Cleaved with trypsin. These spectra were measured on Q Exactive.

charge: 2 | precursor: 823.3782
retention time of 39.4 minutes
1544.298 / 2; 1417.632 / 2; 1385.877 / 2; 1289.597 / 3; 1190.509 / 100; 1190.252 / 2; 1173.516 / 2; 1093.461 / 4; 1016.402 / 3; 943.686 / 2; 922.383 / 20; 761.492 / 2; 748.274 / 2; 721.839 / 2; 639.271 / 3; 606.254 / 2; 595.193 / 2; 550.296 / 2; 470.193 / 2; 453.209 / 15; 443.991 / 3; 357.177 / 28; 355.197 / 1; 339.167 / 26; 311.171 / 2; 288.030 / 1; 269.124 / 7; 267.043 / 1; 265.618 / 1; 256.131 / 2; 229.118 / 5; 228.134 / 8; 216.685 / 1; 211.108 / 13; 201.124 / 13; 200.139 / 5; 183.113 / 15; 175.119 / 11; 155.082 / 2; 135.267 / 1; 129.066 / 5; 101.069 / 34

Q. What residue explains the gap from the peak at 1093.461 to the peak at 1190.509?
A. Gap 97.048: proline (P), residue mass 97.053.

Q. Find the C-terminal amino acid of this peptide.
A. Arginine [R].

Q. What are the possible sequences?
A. EVQVPGNPGEADYDR - 99%

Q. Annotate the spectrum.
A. y(1)+ = 175.119; y(3)+ = 453.209; y(5)+ = 639.271; y(8)+ = 922.383; y(10)+ = 1093.461; y(11)+ = 1190.509; y(13)+ = 1417.632; b(2)+ = 229.118; b(3)+ = 357.177; b(2)-H2O+ = 211.108; b(3)-H2O+ = 339.167; a(2)+ = 201.124; PG internal = 155.082; VQ-CO internal = 200.139; VQ internal = 228.134; PGN internal = 269.124

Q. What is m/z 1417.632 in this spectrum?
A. m/z 1417.632 is labelled y(13)+, which refers to the last 13 residues (QVPGNPGEADYDR), charge 1+.

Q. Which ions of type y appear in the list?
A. y1, y3, y5, y8, y10, y11 and y13.